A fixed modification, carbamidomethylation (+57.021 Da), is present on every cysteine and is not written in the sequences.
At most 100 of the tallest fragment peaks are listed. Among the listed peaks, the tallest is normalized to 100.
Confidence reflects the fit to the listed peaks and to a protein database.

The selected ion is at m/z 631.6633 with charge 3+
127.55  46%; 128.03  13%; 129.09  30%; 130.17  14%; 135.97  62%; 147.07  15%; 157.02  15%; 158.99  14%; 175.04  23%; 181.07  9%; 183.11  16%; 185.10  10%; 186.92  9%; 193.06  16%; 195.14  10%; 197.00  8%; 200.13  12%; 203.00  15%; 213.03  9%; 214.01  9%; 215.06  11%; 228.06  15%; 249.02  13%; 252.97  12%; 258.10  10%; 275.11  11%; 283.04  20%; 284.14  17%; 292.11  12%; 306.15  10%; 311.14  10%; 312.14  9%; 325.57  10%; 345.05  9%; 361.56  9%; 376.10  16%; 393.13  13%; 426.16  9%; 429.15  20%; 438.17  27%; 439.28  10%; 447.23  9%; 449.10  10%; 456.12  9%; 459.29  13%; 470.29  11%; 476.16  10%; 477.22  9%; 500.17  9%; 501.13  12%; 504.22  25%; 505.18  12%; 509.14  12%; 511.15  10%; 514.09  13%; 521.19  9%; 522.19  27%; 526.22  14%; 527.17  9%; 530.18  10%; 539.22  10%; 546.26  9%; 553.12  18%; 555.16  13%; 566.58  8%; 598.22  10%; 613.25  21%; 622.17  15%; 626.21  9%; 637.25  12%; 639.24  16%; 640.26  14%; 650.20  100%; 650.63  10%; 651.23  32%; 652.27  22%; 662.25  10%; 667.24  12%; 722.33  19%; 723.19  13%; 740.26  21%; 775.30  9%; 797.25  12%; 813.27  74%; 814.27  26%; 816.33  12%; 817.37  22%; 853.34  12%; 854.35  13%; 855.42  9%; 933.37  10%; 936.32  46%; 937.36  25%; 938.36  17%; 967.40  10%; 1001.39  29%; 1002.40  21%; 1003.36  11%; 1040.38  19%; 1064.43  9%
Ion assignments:
  147.07 y1 +K
  275.11 y2 +Q
  438.17 y3 +Y
  553.12 y4 +D
  650.20 y5 +P
  813.27 y6 +Y
  1040.38 y8 +NI
  186.92 b2 +GE
  429.15 b4 +KN
  215.06 b4++
  526.22 b5 +P
  639.24 b6 +I
  740.26 b7 +T
  853.34 b8 +L
  967.40 b9 +N
  129.09 y1-H2O
  509.14 b5-NH3
  722.33 b7-H2O
  158.99 a2
  622.17 b6-NH3 or b11++
  135.97 Y immonium
  439.28 y3 iso1
  814.27 y6 iso1
Ranking:
#1 GEKNPITLNIYPDYQK: 0.99
Modifications: none
Calculated monoisotopic mass: 1891.9680 Da
Matched intensity: 34%
Backbone bonds with an ion: 13 of 15
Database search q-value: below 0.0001
Protein: Alpha-glucosidase (Tery_4624, Q10VX8)
Protein positions: 872-887
Neutral mass: 1891.968 Da
Order not shown by the fragments: G1-E2, K3-N4

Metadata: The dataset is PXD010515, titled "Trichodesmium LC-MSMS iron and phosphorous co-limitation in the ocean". Sample source (organism): Trichodesmium erythraeum IMS101. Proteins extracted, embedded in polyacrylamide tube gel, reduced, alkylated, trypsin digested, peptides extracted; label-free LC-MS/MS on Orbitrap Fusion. Sample conditions: strain: IMS101. The protein sample was treated with trypsin for digestion. For these measurements the instrument was Orbitrap Fusion. Fragment tolerance: 0.5 m/z.